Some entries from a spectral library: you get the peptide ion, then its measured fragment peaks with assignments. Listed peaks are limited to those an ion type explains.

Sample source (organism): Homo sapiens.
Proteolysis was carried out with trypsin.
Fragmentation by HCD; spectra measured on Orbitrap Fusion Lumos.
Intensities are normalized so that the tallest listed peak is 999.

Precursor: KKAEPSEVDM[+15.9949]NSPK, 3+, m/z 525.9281
129.103=999 <b2²⁺>
102.056=587 <imm E>
707.303=483 <y6>
643.309=386 <y6-CH4SO>
244.167=375 <y2>
147.113=314 <y1>
770.411=306 <b7>
592.278=235 <y5>
806.372=188 <y7>
457.278=150 <b4>
742.377=143 <y7-CH4SO>
130.087=128 <y1-NH3>
445.242=80 <y4>
331.199=68 <y3>
257.198=60 <b2>
753.383=48 <b7-NH3>
314.136=48 <int. EPS>
157.098=42 <y3-H2O²⁺>
101.108=41 <a1>
ID confidence: 99%

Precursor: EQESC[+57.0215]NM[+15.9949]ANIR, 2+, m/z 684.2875
240.098=999 <b2-H2O>
175.119=486 <y1>
102.056=346 <a1>
473.284=296 <y4>
402.246=264 <y3>
734.362=238 <y6>
288.203=221 <y2>
1046.473=220 <y9-CH4SO>
981.429=218 <y8>
258.109=212 <b2>
241.080=201 <b2-NH3>
917.431=188 <y8-CH4SO>
1110.470=179 <y9>
369.138=169 <b3-H2O>
670.363=149 <y6-CH4SO>
894.396=140 <y7>
620.320=119 <y5>
133.043=94 <imm C(cam)>
456.172=93 <b4-H2O>
101.072=77 <imm Q>
556.322=40 <y5-CH4SO>
112.087=31 <imm R-NH3>
ID confidence: 99%

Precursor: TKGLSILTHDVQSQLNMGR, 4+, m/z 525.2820
477.224=999 <y4>
590.308=680 <y5>
101.071=406 <imm Q>
199.181=372 <int. IL-CO>
363.181=347 <y3>
230.150=296 <b2>
175.119=250 <y1>
583.334=205 <b11²⁺>
232.141=195 <y2>
460.196=173 <y4-NH3>
533.797=160 <b10²⁺>
647.361=144 <b12²⁺>
227.176=112 <int. IL>
600.375=102 <b6>
198.087=98 <int. QS-H2O>
701.340=98 <y6-NH3>
110.072=94 <imm H>
212.139=89 <b2-H2O>
216.098=83 <int. QS>
487.289=82 <b5>
228.134=79 <int. VQ>
215.114=79 <y2-NH3>
346.154=76 <y3-NH3>
691.382=66 <b13²⁺ isotope>
246.090=61 <int. NM>
690.877=40 <b13²⁺>
573.282=39 <y5-NH3>
805.398=37 <y7>
239.113=36 <y4²⁺>
354.142=35 <int. THD>
681.871=34 <b13-H2O²⁺>
104.053=34 <imm M>
253.093=32 <int. HD>
218.095=32 <int. NM-CO>
ID confidence: 98%

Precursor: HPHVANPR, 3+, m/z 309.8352
110.072=999 <imm H>
235.120=392 <b2>
354.168=358 <b3-H2O>
175.120=332 <y1>
457.253=265 <y4>
272.173=213 <y2>
372.180=124 <b3>
386.213=91 <y3>
112.087=74 <imm R-NH3>
ID confidence: 99%

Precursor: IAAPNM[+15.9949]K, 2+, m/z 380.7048
129.103=999 <y1-H2O>
185.129=832 <b2>
157.134=779 <a2>
505.246=578 <y4>
441.247=284 <y4-CH4SO>
576.284=270 <y5>
512.285=266 <y5-CH4SO>
583.323=218 <y6-CH4SO>
647.322=185 <y6>
147.113=184 <y1>
130.087=158 <y1-NH3>
294.148=142 <y2>
408.193=103 <y3>
104.054=95 <imm M>
253.126=76 <y4²⁺>
488.218=64 <y4-NH3>
359.139=62 <int. PNM[+15.9949]>
230.152=57 <y2-CH4SO>
344.193=31 <y3-CH4SO>
ID confidence: 99%